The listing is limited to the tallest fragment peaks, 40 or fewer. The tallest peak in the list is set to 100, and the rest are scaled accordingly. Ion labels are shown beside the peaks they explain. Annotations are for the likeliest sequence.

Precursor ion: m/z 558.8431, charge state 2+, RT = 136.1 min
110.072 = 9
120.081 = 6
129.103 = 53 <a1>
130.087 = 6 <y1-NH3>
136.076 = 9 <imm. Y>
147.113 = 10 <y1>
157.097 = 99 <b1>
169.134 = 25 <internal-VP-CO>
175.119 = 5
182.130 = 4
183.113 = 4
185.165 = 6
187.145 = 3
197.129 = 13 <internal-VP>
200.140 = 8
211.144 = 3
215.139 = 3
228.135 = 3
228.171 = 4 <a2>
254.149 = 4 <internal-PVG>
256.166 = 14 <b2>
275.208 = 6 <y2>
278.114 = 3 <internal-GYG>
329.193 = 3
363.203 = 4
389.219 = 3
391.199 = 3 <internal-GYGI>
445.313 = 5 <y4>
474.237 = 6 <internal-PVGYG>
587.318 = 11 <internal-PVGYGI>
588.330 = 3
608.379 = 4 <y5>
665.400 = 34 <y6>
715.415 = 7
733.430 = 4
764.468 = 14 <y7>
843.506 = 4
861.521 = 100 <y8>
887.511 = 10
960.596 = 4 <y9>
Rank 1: (+43.01)-LVPVGYGIKK 0.99
Chemical formula: C53H89N13O13
Calculated mass: 1115.6703 Da
Error: +1.2 ppm
Share of listed intensity explained: 82%
From protein: Elongation factor 1-beta (EEF1B2, P24534)
Residues: 177-186
Neutral mass: 1115.672 Da

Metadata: Species sampled: Homo sapiens. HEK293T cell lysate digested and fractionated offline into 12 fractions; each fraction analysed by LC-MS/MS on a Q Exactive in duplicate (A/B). Sample conditions: strain: HEK293T; material: cells; method: Q Exactive, data-dependent MS/MS. Digest: trypsin. Precursor fragmentation: HCD.